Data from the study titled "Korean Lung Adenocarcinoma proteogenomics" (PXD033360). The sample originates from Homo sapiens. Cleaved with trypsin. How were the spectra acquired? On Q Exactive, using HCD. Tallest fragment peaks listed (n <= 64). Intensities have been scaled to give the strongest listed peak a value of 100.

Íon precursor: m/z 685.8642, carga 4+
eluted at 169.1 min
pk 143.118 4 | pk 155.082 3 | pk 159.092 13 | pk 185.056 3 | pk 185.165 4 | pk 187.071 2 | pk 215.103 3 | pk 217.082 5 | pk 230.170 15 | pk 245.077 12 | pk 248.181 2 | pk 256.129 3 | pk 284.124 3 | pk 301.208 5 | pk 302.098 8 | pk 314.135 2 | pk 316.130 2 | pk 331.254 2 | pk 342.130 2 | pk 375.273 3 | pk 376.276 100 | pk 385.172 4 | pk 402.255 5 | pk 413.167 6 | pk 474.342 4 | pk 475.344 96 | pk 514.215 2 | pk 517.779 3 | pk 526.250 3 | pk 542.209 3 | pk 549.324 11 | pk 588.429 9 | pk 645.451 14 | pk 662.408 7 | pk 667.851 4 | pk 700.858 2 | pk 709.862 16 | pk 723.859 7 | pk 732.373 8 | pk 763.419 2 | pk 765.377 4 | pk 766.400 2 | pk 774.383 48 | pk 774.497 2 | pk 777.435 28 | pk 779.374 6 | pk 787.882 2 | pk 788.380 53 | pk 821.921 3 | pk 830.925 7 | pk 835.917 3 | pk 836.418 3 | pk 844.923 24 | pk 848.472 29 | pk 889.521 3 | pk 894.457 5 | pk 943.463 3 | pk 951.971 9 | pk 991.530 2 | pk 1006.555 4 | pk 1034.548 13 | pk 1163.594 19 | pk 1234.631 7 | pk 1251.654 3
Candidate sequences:
1) [TMT6plex]-ATFLDAWEAM[Oxidation]EELVDEGLVK[TMT6plex]	0.90
Mods: a TMT 6/10/11-plex tag on the N-terminus, oxidation on M10 and a TMT 6/10/11-plex tag on K20
Chemical formula: C118[13C]8H196N24[15N]2O39S
Precursor error: +7.1 ppm
Matched intensity: 60%
Cleavages seen: 15 of 19
Protein: Aldo-keto reductase family 1 member B10 (AKR1B10, O60218)
Position in protein: 136-155
Protein's organism: Homo sapiens
Annotation:
pk 143.118 4 = ? | pk 155.082 3 = ? | pk 159.092 13 = immonium W | pk 185.056 3 = ? | pk 185.165 4 = ? | pk 187.071 2 = DA internal | pk 215.103 3 = VD internal | pk 217.082 5 = DE-28 internal | pk 230.170 15 = intact tag | pk 245.077 12 = DE internal | pk 248.181 2 = ? | pk 256.129 3 = ? | pk 284.124 3 = ? | pk 301.208 5 = b(1) | pk 302.098 8 = DEG internal | pk 314.135 2 = ? | pk 316.130 2 = WE internal | pk 331.254 2 = ? | pk 342.130 2 = ? | pk 375.273 3 = ? | pk 376.276 100 = y(1) | pk 385.172 4 = ? | pk 402.255 5 = b(2) | pk 413.167 6 = ? | pk 474.342 4 = ? | pk 475.344 96 = y(2) | pk 514.215 2 = ? | pk 517.779 3 = ? | pk 526.250 3 = ? | pk 542.209 3 = ? | pk 549.324 11 = b(3) | pk 588.429 9 = y(3) | pk 645.451 14 = y(4) | pk 662.408 7 = b(4) | pk 667.851 4 = ? | pk 700.858 2 = ? | pk 709.862 16 = ? | pk 723.859 7 = ? | pk 732.373 8 = ? | pk 763.419 2 = ? | pk 765.377 4 = ? | pk 766.400 2 = ? | pk 774.383 48 = ? | pk 774.497 2 = y(5) | pk 777.435 28 = b(5) | pk 779.374 6 = ? | pk 787.882 2 = ? | pk 788.380 53 = ? | pk 821.921 3 = ? | pk 830.925 7 = ? | pk 835.917 3 = ? | pk 836.418 3 = ? | pk 844.923 24 = ? | pk 848.472 29 = b(6) | pk 889.521 3 = y(6) | pk 894.457 5 = ? | pk 943.463 3 = ? | pk 951.971 9 = ? | pk 991.530 2 = ? | pk 1006.555 4 = a(7) | pk 1034.548 13 = b(7) | pk 1163.594 19 = b(8) | pk 1234.631 7 = b(9) | pk 1251.654 3 = ?